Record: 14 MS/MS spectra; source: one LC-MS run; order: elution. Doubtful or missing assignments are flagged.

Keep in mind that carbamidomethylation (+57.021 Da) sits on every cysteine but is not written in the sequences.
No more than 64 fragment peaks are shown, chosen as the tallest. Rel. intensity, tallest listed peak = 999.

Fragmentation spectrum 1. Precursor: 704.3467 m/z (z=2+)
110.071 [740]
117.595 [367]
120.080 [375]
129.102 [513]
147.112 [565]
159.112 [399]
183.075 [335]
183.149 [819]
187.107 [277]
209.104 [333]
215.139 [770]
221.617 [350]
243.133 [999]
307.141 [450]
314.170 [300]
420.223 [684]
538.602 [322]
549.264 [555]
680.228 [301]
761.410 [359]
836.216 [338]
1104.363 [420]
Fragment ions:
ion	m/z
y1-H2O	129.10
y1	147.11
a2	159.11
b2	187.11
y2	307.14
y3	420.22
y4	549.26
y6	761.41
Proposed sequence: VSTNDELVELCK with an M+1 precursor
Conf.: 0.99
Chemical formula: C58H99N15O23S; Monoisotopic mass: 1405.6759 Da; Explained intensity: 36%

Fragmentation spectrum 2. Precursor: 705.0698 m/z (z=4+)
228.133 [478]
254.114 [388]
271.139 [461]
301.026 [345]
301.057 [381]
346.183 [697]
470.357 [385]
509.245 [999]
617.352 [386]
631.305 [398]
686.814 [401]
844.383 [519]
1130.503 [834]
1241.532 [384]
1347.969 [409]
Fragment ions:
ion	m/z
b3-NH3	254.11
b3	271.14
y3	346.18
y4	509.25
y9	1130.50
y10-NH3	1241.53
Proposed sequence: NGVVM(+15.99)RVEQNYDHQTYEDLYGNR with an M+1 precursor
Conf.: 0.50
Alternatives: NGVVM(+15.99)RVEQN(+0.98)YDHQTYEDLYGNR 0.05
A deamidated peptide is hard to tell from a heavier isotope of the unmodified one.

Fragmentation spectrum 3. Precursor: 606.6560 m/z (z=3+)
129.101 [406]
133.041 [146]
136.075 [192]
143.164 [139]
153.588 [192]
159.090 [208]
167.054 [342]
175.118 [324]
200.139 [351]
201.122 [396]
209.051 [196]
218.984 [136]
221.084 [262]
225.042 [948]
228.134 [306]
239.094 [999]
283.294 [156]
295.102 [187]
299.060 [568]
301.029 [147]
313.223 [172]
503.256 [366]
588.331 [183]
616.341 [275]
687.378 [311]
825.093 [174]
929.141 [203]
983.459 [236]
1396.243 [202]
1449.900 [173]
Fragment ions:
ion	m/z
y1	175.12
a3	200.14
b3	228.13
y4	503.26
y5	616.34
y6	687.38
Proposed sequence: IGGITTALM(+15.99)QQALEQAR with an M+1 precursor
Conf.: 0.90
Chemical formula: C76H133N23O26S; Monoisotopic mass: 1815.9513 Da; Explained intensity: 22%

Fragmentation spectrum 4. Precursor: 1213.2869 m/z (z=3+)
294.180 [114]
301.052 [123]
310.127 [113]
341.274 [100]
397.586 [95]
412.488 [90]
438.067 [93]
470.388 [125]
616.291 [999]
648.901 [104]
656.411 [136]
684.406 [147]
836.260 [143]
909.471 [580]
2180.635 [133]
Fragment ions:
ion	m/z
PPV internal	294.18
y7	616.29
a7	656.41
b7	684.41
y10	909.47
Proposed sequence: KVNAASLPADGVTPKEPEPESTPAMPLPPVPGGPTTS with an M+1 precursor
Conf.: 0.60

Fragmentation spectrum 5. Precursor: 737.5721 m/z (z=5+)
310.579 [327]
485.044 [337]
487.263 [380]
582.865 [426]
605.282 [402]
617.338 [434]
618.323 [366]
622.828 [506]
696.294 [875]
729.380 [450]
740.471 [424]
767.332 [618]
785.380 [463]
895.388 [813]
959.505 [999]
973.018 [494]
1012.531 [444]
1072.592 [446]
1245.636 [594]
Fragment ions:
ion	m/z
b12²⁺	605.28
b7	696.29
b8	767.33
b9	895.39
y8	959.51
y17²⁺	973.02
y9	1072.59
Proposed sequence: ASHGVDEAQVNTVQLTSHEAFAGFLLSCNRPVVK with an M+2 precursor
Conf.: 0.55

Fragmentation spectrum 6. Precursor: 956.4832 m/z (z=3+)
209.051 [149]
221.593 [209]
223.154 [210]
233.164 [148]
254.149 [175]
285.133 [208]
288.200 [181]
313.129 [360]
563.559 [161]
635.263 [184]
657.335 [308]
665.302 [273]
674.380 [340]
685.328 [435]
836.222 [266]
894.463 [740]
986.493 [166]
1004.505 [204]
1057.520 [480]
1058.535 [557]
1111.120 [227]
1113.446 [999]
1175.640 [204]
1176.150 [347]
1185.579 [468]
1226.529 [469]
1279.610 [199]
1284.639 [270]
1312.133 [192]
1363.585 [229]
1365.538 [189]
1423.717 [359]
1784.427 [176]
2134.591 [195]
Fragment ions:
ion	m/z
b3-H2O	254.15
y2	288.20
y6	674.38
y8	894.46
y9	1057.52
y10	1185.58
y11	1284.64
Proposed sequence: ATVTETLVHCQATGLVQYGYGTVELR with an M+1 precursor
Conf.: 0.60

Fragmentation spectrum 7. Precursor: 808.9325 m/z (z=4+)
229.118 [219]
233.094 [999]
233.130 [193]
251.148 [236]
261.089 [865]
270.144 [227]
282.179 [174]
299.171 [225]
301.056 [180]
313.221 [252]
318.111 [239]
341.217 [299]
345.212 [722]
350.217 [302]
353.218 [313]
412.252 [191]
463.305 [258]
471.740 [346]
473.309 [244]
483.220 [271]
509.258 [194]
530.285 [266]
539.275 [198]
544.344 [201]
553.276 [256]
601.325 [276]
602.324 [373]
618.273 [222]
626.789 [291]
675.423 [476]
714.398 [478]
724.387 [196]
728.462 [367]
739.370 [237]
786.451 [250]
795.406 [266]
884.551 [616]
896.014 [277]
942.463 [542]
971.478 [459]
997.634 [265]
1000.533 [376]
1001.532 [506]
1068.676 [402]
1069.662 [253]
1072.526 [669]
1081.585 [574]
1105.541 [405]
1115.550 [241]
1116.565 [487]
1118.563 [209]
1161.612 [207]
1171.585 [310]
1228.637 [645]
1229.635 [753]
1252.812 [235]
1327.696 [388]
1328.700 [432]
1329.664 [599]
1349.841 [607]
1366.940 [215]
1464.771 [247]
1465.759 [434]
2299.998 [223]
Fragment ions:
ion	m/z
PAI internal	282.18
LAK internal	313.22
ALGV internal	341.22
y3	345.21
APAI internal	353.22
b8²⁺	471.74
y4	473.31
y5	544.34
b9²⁺	553.28
b10-NH3²⁺	618.27
b10²⁺	626.79
y14²⁺	675.42
y7	728.46
b7	795.41
y9	884.55
b8	942.46
y10	997.63
y11	1068.68
b9	1105.54
y13	1252.81
y14	1349.84
Proposed sequence: IADRPQNFYM(+15.99)IGSMGNAPAIALGVALAKPTK with an M+1 precursor
Conf.: 0.75
Alternatives: IADRPQNFYMIGSM(+15.99)GNAPAIALGVALAKPTK with an M+1 precursor 0.10
Positional isomers that this scan does not fully resolve.

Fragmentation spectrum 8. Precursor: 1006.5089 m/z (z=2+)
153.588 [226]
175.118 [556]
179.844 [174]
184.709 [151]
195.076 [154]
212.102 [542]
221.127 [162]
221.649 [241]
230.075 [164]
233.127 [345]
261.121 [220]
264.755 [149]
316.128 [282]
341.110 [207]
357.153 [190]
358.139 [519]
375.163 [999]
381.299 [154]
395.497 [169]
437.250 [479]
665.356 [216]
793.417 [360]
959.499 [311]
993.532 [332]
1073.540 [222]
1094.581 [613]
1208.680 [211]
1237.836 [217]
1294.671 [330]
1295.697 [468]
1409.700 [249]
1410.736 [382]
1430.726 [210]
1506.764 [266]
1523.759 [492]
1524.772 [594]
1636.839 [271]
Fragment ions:
ion	m/z
y1	175.12
b2-NH3	195.08
b2	212.10
ND internal	230.08
PY-CO internal	233.13
PY internal	261.12
b3-H2O	357.15
b3-NH3	358.14
b3	375.16
y3	437.25
y5	665.36
y6	793.42
y8	993.53
y9	1094.58
y12	1409.70
y13	1523.76
y13 iso1	1524.77
y14	1636.84
Proposed sequence: NPYLNDSLTSLQLDVYR with an M+1 precursor
Conf.: 0.99
Chemical formula: C89H139N23O30; Monoisotopic mass: 2010.0058 Da; Explained intensity: 62%

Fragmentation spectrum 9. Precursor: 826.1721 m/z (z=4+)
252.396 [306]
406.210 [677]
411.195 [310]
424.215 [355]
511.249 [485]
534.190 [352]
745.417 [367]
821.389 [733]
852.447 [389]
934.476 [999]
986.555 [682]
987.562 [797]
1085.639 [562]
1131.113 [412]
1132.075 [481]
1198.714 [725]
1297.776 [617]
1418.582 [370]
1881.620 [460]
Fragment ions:
ion	m/z
b7²⁺	411.20
y7	745.42
b7	821.39
b8	934.48
y9	986.56
y9 iso1	987.56
y10	1085.64
y11	1198.71
y12	1297.78
Proposed sequence: ARPFFDSLCSFM(+15.99)SSGPSLVLVLQGDNAIKK with an M+1 precursor
Conf.: 0.60

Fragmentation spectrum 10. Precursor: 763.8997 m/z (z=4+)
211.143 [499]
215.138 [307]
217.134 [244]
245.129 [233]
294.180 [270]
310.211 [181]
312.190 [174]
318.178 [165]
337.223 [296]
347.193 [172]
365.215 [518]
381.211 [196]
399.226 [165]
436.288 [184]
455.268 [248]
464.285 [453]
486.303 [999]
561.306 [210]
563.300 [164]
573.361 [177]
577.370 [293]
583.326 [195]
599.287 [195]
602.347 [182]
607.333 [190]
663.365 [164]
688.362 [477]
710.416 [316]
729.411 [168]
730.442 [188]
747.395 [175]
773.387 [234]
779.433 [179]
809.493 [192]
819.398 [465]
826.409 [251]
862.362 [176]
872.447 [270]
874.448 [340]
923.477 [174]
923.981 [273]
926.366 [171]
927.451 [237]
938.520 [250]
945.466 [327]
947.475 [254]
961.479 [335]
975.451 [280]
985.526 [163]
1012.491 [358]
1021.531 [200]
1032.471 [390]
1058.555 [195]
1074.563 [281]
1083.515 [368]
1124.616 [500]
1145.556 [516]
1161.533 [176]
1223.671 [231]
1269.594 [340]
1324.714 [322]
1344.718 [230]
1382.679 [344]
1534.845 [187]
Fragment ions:
ion	m/z
PIT-H2O internal	294.18
PIT internal	312.19
b3	318.18
y3	347.19
y5	573.36
y6	710.42
y7	809.49
y8	938.52
b9	1032.47
y9	1124.62
b10	1145.56
y10	1223.67
y11	1324.71
b23-NH3²⁺	1344.72
y13	1534.85
Proposed sequence: AVFAEDRNELWVSPITVWEVHLLAEK with an M+1 precursor
Conf.: 0.90
Chemical formula: C142H215N35O40; Monoisotopic mass: 3050.5866 Da; Explained intensity: 23%

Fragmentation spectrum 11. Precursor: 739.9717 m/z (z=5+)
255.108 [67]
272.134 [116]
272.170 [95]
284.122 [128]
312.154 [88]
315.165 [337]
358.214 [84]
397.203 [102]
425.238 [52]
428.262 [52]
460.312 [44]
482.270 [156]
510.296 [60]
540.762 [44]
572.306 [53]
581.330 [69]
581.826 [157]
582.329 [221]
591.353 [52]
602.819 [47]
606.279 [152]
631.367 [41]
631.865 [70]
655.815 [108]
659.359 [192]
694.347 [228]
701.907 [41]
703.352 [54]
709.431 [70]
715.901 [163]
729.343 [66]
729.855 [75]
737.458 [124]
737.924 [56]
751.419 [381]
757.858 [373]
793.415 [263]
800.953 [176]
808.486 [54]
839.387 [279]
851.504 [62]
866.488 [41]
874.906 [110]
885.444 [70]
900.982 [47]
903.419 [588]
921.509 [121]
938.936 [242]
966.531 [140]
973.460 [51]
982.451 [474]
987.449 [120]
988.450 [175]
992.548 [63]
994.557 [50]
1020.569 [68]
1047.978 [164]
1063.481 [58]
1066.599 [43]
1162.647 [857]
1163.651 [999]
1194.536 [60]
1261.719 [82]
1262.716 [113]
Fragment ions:
ion	m/z
b2-NH3	255.11
b2	272.13
y2	272.17
PGE internal	284.12
PDV internal	312.15
PGEL internal	397.20
LPDV internal	425.24
b4	482.27
y9²⁺	540.76
PGELLA internal	581.33
PGELLA internal iso1	582.33
b11²⁺	602.82
y10²⁺	606.28
y11²⁺	655.82
b12²⁺	659.36
b6	694.35
b13²⁺	715.90
y12²⁺	729.34
b14²⁺	751.42
y13²⁺	757.86
b7	793.42
b15²⁺	800.95
y14²⁺	839.39
y15²⁺	874.91
b17-H2O²⁺	900.98
y16²⁺	903.42
b8	921.51
y17²⁺	938.94
y18²⁺	982.45
y19²⁺	1047.98
y9-NH3	1063.48
y10-NH3	1194.54
Proposed sequence: DRPLPDVKPGELLAVMSAGAYGFVMSSNYNSRPR with an M+1 precursor
Conf.: 0.99
Chemical formula: C162H256N46O49S2; Monoisotopic mass: 3693.8396 Da; Explained intensity: 55%

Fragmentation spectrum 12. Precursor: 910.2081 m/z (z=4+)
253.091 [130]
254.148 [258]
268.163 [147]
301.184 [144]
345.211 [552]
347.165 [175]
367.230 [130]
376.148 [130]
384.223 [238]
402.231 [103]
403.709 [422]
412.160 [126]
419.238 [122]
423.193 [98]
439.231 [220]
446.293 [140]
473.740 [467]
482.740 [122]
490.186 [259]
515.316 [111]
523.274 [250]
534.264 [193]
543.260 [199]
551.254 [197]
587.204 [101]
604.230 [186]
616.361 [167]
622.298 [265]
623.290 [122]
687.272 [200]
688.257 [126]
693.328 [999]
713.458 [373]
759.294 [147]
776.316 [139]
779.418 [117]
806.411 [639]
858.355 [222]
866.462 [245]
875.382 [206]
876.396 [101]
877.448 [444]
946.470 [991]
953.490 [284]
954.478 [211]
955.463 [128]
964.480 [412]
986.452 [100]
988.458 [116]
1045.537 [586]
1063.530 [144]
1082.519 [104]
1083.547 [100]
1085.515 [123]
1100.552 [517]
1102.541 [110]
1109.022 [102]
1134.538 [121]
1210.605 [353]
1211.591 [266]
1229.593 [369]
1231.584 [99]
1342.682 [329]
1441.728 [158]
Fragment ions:
ion	m/z
b2	253.09
y3	345.21
b7²⁺	347.17
PDY internal	376.15
y4-H2O	384.22
y4	402.23
b8²⁺	403.71
b4	423.19
b9²⁺	439.23
b10-H2O²⁺	473.74
b10²⁺	482.74
y5	515.32
b11-H2O²⁺	523.27
b5	551.25
PDYNN internal	604.23
y6	616.36
b6	622.30
b7	693.33
y7	779.42
b8	806.41
y8	866.46
b9	877.45
b10-H2O	946.47
y9	953.49
b18²⁺	955.46
b10	964.48
b11-H2O	1045.54
b11	1063.53
y10	1100.55
y20²⁺	1109.02
b12	1210.61
y11-H2O	1211.59
y11	1229.59
y12	1342.68
y13	1441.73
Proposed sequence: DHGLQAALASVFPIPDYNNTAVLEFSSYTLGTPK with an M+1 precursor
Conf.: 0.95
Chemical formula: C166H250N40O52; Monoisotopic mass: 3635.8148 Da; Explained intensity: 71%

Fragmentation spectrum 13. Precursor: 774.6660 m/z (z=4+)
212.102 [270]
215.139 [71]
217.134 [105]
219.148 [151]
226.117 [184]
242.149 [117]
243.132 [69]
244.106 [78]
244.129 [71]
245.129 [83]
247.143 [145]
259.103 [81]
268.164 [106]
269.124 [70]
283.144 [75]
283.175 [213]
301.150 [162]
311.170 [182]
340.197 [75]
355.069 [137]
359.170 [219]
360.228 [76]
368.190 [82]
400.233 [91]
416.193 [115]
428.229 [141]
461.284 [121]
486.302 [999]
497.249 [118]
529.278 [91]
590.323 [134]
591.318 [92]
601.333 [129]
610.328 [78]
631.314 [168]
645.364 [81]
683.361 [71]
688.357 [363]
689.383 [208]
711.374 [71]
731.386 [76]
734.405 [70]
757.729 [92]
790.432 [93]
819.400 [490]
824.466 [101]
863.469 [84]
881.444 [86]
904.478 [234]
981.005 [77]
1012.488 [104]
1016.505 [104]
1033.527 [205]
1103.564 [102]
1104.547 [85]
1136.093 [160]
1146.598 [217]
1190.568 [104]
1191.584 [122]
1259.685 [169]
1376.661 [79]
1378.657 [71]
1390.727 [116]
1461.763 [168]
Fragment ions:
ion	m/z
PGG internal	212.10
b3	242.15
VPGG internal	311.17
PGGVG internal	368.19
a4	400.23
b4	428.23
y4	461.28
y5	590.32
b6-H2O	610.33
y6	689.38
y13²⁺	731.39
y22³⁺	757.73
y7	790.43
b8	824.47
y8	904.48
y18²⁺	981.01
y9-NH3	1016.51
y9	1033.53
y22²⁺	1136.09
y10	1146.60
y11	1259.69
y12	1390.73
y13	1461.76
Proposed sequence: LAGWISPVPGGVGPMTIAMLLENTVESAKR with an M+1 precursor
Conf.: 0.90
Chemical formula: C138H228N36O40S2; Monoisotopic mass: 3093.6355 Da; Explained intensity: 36%

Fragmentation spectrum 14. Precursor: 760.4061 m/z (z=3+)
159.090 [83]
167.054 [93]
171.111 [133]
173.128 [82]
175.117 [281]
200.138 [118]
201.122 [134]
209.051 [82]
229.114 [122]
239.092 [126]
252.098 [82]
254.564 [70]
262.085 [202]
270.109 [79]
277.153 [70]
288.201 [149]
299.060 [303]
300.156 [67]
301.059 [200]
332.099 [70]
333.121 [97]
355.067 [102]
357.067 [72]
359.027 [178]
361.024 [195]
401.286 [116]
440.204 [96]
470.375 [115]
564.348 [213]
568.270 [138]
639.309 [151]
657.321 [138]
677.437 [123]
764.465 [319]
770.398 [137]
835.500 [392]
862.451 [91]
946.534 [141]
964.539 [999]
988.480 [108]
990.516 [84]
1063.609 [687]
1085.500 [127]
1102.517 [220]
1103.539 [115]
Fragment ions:
ion	m/z
b2	171.11
SL-CO internal	173.13
y1	175.12
SL internal	201.12
M(+15.99)N internal	262.09
LY internal	277.15
y2	288.20
b3	300.16
AM(+15.99)N internal	333.12
y3	401.29
y4	564.35
b7-H2O	568.27
b8-H2O	639.31
b8	657.32
y5	677.44
y6	764.47
b9	770.40
y7	835.50
y8-H2O	946.53
y8	964.54
b11	988.48
y9	1063.61
b12-NH3	1085.50
b12	1102.52
Proposed sequence: LGEGTGAALAM(+15.99)NLVEASLYILR with an M+1 precursor
Conf.: 0.99
Chemical formula: C100H168N26O32S; Monoisotopic mass: 2277.2039 Da; Explained intensity: 68%

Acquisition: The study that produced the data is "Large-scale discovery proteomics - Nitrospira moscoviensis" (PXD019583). The biological source of the sample is Nitrospira moscoviensis. Conditions of this sample: run type: fraction series; strain: M-1; genome: NZ_CP011801.1; material: cells; medium: NOB mineral salts medium with nitrite; setting: membrane bioreactor, steady state; extract: soluble protein fraction, high pH reversed-phase fractionated; fraction: high pH fraction 8. Digestion was done with trypsin. Spectra from Q Exactive.